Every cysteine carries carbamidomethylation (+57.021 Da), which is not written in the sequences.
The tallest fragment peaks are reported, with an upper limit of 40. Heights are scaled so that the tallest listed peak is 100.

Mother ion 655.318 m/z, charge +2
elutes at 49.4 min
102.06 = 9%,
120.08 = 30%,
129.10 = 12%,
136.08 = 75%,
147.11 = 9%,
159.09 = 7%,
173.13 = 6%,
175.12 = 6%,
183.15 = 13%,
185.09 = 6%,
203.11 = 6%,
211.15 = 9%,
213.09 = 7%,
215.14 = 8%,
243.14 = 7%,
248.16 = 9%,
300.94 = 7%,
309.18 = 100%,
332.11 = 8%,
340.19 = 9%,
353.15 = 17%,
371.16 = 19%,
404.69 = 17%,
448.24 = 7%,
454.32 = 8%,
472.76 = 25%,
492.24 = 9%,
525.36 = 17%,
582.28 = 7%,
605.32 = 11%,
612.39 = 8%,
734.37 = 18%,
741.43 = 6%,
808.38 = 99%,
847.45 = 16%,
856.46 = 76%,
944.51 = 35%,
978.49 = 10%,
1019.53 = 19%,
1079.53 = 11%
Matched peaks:
ion	m/z
y6	808.38
Imm-F	120.08
b4-H2O	371.16
y6++	404.69
y9	1079.53
y8	978.49
int LPE	340.19
a1	102.06
y4	582.28
b2-H2O	213.09
a2	203.11
y1	175.12
Match: ETTGLPEEFMR [very high]
Intensity explained: 30%
Backbone bonds with an ion: 5 of 10
Observed mass: 1308.621 Da
Order not shown by the fragments: E1-T2, G4-L5, P6-E7, E8-M10
Likely co-fragmented peptide: RALLASEDYPLEIDETK, charge 3, m/z 655.01; its peaks: y1 147.11, y2 248.16, b4 454.32, y4 492.24, b5 525.36, y5 605.32, b6 612.39, y6 734.37, b7 741.43, y7 847.45, b8 856.46, y8 944.51, b9 1019.53

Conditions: Sample conditions: material: bacterial cells; medium: meat simulation medium; time: exponential growth phase. Proteins were proteolysed with trypsin. Fragmentation by HCD; spectra measured on Q Exactive HF-X.